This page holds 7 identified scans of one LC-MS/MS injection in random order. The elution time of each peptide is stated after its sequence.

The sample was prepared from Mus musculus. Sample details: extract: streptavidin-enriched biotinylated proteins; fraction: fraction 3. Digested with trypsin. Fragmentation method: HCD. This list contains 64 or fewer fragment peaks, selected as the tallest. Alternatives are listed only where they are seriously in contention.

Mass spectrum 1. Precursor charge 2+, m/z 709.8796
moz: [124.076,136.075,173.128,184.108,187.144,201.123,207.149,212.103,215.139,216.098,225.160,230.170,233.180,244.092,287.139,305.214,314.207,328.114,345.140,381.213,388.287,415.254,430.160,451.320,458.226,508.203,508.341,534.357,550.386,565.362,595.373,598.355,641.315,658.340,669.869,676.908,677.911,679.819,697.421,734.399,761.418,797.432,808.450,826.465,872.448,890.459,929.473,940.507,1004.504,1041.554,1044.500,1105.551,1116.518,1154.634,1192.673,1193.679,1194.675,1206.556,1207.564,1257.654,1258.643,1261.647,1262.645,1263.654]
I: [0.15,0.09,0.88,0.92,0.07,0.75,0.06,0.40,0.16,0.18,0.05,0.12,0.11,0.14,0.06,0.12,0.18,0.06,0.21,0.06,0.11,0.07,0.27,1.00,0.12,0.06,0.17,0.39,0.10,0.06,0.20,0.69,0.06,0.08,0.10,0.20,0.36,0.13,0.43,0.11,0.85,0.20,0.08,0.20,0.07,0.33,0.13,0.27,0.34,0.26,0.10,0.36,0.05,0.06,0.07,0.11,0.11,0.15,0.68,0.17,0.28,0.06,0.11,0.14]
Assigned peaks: imm. Y at 136.075, a2 at 173.128, b2 at 201.123, intact tag at 305.214, b3 at 314.207, int(TNE) at 345.140, b4 at 415.254, y1 at 451.320, int(ITNE) at 458.226, int(TNEY) at 508.203, y2-64 at 534.357, y2 at 598.355, b6-17 at 641.315, b6 at 658.340, y3-64 at 697.421, y3 at 761.418, y4-64 at 826.465, y4-18 at 872.448, y4 at 890.459, y5-64 at 940.507, y5 at 1004.504, y6-64 at 1041.554, y6 at 1105.551, y7-64 at 1154.634
Suggested sequence: TVITNEYM[Oxidation]K[TMTpro], probability 0.99
RT: 28.6 min

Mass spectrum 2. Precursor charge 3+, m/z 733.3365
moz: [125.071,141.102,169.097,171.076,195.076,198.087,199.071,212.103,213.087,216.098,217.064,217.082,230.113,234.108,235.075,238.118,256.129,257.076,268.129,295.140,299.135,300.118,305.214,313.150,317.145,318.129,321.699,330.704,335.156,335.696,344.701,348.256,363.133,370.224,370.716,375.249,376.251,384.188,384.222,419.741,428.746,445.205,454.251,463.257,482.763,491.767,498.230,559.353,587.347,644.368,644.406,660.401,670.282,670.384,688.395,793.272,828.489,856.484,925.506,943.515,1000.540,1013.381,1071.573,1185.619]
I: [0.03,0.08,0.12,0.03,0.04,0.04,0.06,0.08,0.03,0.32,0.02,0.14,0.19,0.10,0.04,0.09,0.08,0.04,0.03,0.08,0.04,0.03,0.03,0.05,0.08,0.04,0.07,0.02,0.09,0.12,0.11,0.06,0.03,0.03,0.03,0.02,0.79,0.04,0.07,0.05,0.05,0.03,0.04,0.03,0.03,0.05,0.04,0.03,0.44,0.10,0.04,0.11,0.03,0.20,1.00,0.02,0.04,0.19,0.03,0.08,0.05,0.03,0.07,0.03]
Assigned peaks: int(PA-28) at 141.102, int(PA) at 169.097, int(PN) at 212.103, y2-18 at 216.098, int(SM[Oxidation]-18) at 217.064, y2-17 at 217.082, int(QT) at 230.113, y2 at 234.108, int(SM[Oxidation]) at 235.075, int(PAS-18) at 238.118, int(PAS) at 256.129, int(PNT-18) at 295.140, intact tag at 305.214, int(PNT) at 313.150, y3-18 at 317.145, y3-17 at 318.129, y3 at 335.156, a1 at 348.256, int(M[Oxidation]SQ) at 363.133, b1 at 376.251, int(NTPA) at 384.188, y4-18 at 445.205, int(PASGAN) at 498.230, a3 at 559.353, b3 at 587.347, a4 at 660.401, b4-18 at 670.384, b4 at 688.395, a6 at 828.489, b6 at 856.484, b7-18 at 925.506, b7 at 943.515, b8 at 1000.540, y10 at 1013.381, b9 at 1071.573, b10 at 1185.619
Suggested sequence: [TMTpro]-APNTPASGANGDGSM[Oxidation]SQTQS, probability 0.99
RT: 15.7 min

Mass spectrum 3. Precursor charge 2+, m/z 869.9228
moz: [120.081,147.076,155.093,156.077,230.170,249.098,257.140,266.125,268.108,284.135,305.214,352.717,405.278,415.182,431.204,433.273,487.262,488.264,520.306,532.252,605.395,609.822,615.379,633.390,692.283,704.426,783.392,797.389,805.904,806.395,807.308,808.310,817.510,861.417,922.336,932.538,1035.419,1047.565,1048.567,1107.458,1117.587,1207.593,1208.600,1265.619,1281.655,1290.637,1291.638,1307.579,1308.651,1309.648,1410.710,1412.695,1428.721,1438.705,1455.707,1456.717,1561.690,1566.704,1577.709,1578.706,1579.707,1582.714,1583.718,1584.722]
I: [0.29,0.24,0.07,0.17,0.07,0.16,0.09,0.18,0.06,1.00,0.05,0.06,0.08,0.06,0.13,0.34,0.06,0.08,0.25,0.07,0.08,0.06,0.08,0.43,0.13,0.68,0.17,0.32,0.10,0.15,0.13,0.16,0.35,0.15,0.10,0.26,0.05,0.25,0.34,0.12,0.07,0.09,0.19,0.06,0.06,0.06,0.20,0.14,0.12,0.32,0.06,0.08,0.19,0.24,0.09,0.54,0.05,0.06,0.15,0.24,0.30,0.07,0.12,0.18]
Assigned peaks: imm. F at 120.081, y1 at 147.076, y2-18 at 266.125, y2 at 284.135, intact tag at 305.214, a1 at 405.278, int(AIDD) at 415.182, y3 at 431.204, b1 at 433.273, b2 at 520.306, y4 at 532.252, a3 at 605.395, b3-18 at 615.379, b3 at 633.390, y5 at 692.283, b4 at 704.426, y6 at 807.308, b5 at 817.510, prec-17(2+) at 861.417, y7 at 922.336, b6 at 932.538, y8 at 1035.419, b7 at 1047.565, b8 at 1207.593, b9-18 at 1290.637, b9 at 1308.651, b10 at 1455.707
Suggested sequence: [TMTpro]-QSIAIDDC[Carbamidomethyl]TFHQ, probability 0.99
RT: 47.3 min

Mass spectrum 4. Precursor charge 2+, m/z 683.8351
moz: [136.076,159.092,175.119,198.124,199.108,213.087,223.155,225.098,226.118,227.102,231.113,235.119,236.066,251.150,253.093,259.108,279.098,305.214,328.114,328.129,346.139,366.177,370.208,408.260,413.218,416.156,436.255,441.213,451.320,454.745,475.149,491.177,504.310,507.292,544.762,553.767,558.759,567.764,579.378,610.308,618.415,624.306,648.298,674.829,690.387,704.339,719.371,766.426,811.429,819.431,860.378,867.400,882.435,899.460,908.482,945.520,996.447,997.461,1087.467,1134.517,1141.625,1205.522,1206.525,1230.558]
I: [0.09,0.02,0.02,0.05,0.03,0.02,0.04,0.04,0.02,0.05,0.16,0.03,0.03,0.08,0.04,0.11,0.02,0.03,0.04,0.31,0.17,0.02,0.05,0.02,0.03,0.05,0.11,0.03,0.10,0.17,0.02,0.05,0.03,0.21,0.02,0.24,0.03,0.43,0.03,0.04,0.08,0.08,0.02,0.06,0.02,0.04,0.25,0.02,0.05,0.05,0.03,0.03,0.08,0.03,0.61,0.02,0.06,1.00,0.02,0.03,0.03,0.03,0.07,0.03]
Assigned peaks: imm. Y at 136.076, int(PD) at 213.087, int(HL-28) at 223.155, int(DH-28) at 225.098, int(HL) at 251.150, int(DH) at 253.093, int(DY) at 279.098, intact tag at 305.214, int(DHL) at 366.177, y3 at 370.208, a1 at 408.260, int(YDH) at 416.156, b1 at 436.255, int(PDYD) at 491.177, b2 at 507.292, b7-18(2+) at 558.759, b7(2+) at 567.764, b8(2+) at 624.306, y5 at 648.298, prec-18(2+) at 674.829, b4 at 719.371, y7 at 860.378, b5 at 882.435, b6 at 997.461, b7 at 1134.517
Suggested sequence: [TMTpro]-MAPDYDHLT, probability 0.99
RT: 43.4 min

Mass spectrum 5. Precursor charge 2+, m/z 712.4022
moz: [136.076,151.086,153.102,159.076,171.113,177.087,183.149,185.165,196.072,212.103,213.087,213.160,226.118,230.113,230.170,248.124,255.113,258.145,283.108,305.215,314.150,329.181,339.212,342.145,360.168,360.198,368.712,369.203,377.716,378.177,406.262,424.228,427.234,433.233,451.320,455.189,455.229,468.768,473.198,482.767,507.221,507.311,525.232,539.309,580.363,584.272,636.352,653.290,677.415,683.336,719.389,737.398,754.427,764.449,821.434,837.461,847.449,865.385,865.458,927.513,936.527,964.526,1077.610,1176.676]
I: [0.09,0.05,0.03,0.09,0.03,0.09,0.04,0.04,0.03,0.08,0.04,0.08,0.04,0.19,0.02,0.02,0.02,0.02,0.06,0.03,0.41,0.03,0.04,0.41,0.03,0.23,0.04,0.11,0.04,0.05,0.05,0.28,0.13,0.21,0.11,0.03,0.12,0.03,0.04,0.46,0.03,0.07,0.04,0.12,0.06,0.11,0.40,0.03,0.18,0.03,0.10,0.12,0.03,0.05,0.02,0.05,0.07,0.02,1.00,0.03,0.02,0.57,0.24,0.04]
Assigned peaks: y2-18 at 159.076, int(VA) at 171.113, y2 at 177.087, int(VL-28) at 185.165, int(VL) at 213.160, y3-18 at 230.113, y3 at 248.124, int(VAS) at 258.145, intact tag at 305.215, y4-18 at 329.181, b1 at 406.262, b2 at 507.311, b3 at 636.352, b4-18 at 719.389, b4 at 737.398, a5 at 837.461, b5-18 at 847.449, b5 at 865.458, a6 at 936.527, b6 at 964.526, b7 at 1077.610, b8 at 1176.676
Suggested sequence: [TMTpro]-TTETQVLVASA, probability 0.99
RT: 50.4 min

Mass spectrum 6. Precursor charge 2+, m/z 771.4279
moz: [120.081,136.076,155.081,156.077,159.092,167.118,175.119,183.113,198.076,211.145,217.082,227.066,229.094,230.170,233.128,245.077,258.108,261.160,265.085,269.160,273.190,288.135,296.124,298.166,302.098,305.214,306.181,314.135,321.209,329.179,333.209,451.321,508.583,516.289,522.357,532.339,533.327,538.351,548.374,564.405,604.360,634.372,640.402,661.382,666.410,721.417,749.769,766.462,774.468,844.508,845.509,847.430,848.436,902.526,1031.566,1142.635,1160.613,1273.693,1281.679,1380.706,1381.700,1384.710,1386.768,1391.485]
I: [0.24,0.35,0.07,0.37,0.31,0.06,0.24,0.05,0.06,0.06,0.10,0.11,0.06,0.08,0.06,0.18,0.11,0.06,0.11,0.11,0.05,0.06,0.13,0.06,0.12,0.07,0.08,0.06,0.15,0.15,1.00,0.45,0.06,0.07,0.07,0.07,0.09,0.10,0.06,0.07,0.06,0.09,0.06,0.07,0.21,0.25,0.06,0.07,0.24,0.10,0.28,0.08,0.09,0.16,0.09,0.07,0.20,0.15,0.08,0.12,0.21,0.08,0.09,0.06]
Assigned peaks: y1 at 156.077, y2 at 269.160, intact tag at 305.214, b2 at 533.327, b3 at 661.382, b4 at 774.468, b5 at 902.526, b6 at 1031.566, b7 at 1160.613, b8 at 1273.693, b9 at 1386.768
Suggested sequence: [TMTpro]-IDQLQEELLH, probability 0.99
RT: 74.1 min

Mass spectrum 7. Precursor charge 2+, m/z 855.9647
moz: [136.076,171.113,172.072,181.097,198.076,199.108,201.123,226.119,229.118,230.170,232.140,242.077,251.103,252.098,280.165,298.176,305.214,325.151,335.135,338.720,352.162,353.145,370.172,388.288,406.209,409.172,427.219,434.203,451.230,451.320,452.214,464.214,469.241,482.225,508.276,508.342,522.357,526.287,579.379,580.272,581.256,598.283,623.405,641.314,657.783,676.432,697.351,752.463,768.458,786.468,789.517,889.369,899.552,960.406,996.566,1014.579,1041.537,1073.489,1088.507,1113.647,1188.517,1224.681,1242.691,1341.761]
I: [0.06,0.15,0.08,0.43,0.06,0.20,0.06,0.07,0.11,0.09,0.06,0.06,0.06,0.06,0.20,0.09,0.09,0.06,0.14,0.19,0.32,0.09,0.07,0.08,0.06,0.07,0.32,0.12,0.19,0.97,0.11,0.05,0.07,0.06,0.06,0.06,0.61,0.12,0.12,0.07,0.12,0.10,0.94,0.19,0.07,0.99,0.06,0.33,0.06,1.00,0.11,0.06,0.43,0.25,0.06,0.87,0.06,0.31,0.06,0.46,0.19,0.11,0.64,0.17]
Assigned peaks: imm. Y at 136.076, int(PT-28) at 171.113, b2 at 172.072, int(PT-18) at 181.097, int(PT) at 199.108, int(TV) at 201.123, int(VE) at 229.118, b3-17 at 252.098, int(PTV-18) at 280.165, int(PTV) at 298.176, intact tag at 305.214, b4-18 at 352.162, b4-17 at 353.145, b4 at 370.172, int(PTVE) at 427.219, b5-18 at 451.230, y1 at 451.320, b5-17 at 452.214, b5 at 469.241, y2 at 522.357, int(PTVEV) at 526.287, b6-18 at 580.272, b6-17 at 581.256, b6 at 598.283, y3 at 623.405, int(PTVEVD) at 641.314, b7 at 697.351, y4-18 at 768.458, y4 at 786.468, y5 at 899.552, y6-18 at 996.566, y6 at 1014.579, y7 at 1113.647, y8-18 at 1224.681, y8 at 1242.691, y9 at 1341.761
Suggested sequence: GNPTVEVDLYTAK[TMTpro], probability 0.99
RT: 57.6 min